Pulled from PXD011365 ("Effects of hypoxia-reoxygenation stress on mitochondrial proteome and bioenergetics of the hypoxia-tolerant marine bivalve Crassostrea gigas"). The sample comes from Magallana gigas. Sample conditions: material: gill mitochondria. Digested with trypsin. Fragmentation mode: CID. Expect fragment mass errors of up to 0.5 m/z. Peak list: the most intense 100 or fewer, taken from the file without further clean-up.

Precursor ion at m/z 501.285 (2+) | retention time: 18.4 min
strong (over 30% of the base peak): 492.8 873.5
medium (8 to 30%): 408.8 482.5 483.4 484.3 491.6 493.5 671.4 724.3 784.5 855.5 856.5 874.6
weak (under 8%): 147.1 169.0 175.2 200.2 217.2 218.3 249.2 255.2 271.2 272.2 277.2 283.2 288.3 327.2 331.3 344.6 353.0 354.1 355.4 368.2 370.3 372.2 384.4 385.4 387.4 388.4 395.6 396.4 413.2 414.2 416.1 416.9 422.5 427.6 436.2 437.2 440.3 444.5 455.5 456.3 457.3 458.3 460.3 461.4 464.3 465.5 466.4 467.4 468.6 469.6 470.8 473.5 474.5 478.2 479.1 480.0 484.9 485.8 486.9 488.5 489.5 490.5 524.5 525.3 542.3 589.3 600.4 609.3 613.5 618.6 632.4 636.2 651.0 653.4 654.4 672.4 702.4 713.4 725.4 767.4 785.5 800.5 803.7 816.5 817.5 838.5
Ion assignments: 147.1 [y1 +K]; 218.3 [y2 +A]; 331.3 [y3 +I]; 460.3 [y4 +E]; 589.3 [y5 +E]; 702.4 [y6 +L]; 816.5 [y7 +N]; 408.8 [y7^2]; 873.5 [y8 +G]; 542.3 [b5]; 671.4 [b6 +E]; 784.5 [b7 +I]; 855.5 [b8 +A]; 200.2 [y2-H2O]; 283.2 [b3-NH3]; 525.3 [b5-NH3]; 654.4 [b6-NH3]; 767.4 [b7-NH3]; 838.5 [b8-NH3]; 492.8 [precursor-H2O^2]; 461.4 [y4 iso1]; 672.4 [b6 iso1]; 785.5 [b7 iso1]; 817.5 [y7 iso1]; 874.6 [y8 iso1]
Sequence: KGNLEEIAK - high, 99%
Formula: C43H76N12O15 | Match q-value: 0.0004 | Precursor neutral mass: 1000.555 Da | Residues whose order the peaks leave open: none